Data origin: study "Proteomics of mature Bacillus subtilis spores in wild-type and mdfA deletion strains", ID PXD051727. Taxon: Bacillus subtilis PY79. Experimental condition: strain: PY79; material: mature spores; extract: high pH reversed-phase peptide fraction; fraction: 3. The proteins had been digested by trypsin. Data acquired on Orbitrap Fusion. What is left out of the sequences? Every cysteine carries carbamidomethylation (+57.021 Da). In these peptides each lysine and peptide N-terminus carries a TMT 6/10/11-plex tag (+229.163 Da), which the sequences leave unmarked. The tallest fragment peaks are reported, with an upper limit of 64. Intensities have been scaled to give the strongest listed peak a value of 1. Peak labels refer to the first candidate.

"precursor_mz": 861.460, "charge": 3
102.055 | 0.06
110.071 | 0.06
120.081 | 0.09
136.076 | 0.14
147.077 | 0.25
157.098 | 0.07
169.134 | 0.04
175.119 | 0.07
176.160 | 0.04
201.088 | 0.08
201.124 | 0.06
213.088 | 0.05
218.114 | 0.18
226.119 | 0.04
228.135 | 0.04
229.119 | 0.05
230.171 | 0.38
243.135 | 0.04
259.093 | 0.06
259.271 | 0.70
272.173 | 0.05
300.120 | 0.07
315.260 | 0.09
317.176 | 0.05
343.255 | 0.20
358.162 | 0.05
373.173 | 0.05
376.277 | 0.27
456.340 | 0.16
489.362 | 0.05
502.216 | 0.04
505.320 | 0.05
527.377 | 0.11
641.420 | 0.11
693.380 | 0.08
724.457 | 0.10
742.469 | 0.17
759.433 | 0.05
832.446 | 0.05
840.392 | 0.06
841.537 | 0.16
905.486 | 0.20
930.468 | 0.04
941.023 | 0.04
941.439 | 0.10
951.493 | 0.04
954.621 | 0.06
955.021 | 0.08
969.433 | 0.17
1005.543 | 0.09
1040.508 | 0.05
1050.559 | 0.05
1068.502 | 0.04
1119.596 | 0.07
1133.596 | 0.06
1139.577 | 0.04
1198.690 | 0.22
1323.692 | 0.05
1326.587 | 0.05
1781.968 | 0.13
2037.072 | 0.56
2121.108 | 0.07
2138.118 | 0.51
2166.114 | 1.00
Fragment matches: y1 +Q (147.077) | y2 +A (218.114) | b1 +L (343.255) | b2 +L (456.340) | b3 +A (527.377) | b4 +N (641.420) | b5 +T (742.469) | b6 +V (841.537) | b7 +I (954.621) | b9 +ED (1198.690) | b11^2 +YR (759.433) | b13^2 +YE (905.486) | b14^2 +V (955.021) | b17^2 +EEV (1133.596) | y2-NH3 (201.088) | b5-H2O (724.457) | b12-NH3^2 (832.446) | a1 (315.260) | internal-IED (358.162) | immonium E (102.055) | immonium Y (136.076) | whole tag (230.171)
Assignment: LLANTVIEDYRYEVEEVVAQ
Estimated confidence: 99%
Alternatives: none close
Mods: only the fixed ones | Matched intensity: 36% | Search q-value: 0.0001 | Taxon: Bacillus subtilis | Observed mass: 2581.358 Da | Order not shown by the fragments: E8-D9, Y10-R11, Y12-E13, E15-V17